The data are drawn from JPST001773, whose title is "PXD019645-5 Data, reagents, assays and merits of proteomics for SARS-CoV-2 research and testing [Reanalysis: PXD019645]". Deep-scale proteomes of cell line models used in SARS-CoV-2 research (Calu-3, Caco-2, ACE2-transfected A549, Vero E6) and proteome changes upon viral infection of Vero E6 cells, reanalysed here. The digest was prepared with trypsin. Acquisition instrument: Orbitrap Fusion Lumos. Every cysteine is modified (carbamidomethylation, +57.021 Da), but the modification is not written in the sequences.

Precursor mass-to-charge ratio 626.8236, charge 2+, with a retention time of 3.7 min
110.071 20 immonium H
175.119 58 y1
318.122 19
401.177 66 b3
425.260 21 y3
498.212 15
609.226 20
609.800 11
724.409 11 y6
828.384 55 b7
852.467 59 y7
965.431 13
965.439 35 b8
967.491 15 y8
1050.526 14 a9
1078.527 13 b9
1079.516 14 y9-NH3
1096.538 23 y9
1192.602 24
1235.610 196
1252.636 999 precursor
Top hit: REDQGLEHLR, probability 0.99
Modifications: none
Precursor mass error: +0.5 ppm
Intensity explained: 82%
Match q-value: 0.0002
Observed mass: 1251.633 Da
Residues whose order the peaks leave open: G5-E7